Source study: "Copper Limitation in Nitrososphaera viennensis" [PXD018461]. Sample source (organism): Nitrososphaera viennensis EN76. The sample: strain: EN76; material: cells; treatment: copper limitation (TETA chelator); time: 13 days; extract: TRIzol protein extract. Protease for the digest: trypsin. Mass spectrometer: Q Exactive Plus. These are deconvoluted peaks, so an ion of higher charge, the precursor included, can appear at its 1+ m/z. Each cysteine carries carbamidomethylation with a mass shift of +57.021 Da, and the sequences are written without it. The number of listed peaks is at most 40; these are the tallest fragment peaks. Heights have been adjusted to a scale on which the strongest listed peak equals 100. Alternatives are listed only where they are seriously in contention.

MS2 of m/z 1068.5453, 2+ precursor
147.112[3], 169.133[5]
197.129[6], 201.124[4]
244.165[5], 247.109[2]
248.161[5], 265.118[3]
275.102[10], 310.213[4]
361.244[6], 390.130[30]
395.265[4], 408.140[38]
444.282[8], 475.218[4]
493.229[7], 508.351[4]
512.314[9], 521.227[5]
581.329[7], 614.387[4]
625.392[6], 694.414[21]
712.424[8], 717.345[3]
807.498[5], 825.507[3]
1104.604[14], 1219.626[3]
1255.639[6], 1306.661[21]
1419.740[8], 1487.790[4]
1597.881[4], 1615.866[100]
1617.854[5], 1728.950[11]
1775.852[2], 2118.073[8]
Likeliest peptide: EYDIPVISDGGIRTSGDLTK
P(correct): 90%
PTMs: none; Chemical formula: C92H150N24O34; Theoretical neutral mass: 2135.0746 Da; Precursor mass error: +0.7 ppm; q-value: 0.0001; Protein: Inosine-5'-monophosphate dehydrogenase (guaB, A0A060HU17); Position in protein: 326-345; Neutral mass: 2135.076 Da; Order taken from the database: E1-D3, P5-V6, G10-D17
Peak identities:
147.112[3] = y1, 169.133[5] = PV-28 internal
197.129[6] = PV internal, 201.124[4] = IS internal
244.165[5] = unknown, 247.109[2] = unknown
248.161[5] = y2, 265.118[3] = a2
275.102[10] = b2-18, 310.213[4] = IPV internal
361.244[6] = y3, 390.130[30] = b3-18
395.265[4] = unknown, 408.140[38] = b3
444.282[8] = unknown, 475.218[4] = unknown
493.229[7] = a4, 508.351[4] = unknown
512.314[9] = unknown, 521.227[5] = b4
581.329[7] = unknown, 614.387[4] = unknown
625.392[6] = unknown, 694.414[21] = unknown
712.424[8] = unknown, 717.345[3] = b6
807.498[5] = unknown, 825.507[3] = unknown
1104.604[14] = y11, 1219.626[3] = y12
1255.639[6] = unknown, 1306.661[21] = y13
1419.740[8] = y14, 1487.790[4] = unknown
1597.881[4] = unknown, 1615.866[100] = y16
1617.854[5] = unknown, 1728.950[11] = y17
1775.852[2] = b17, 2118.073[8] = unknown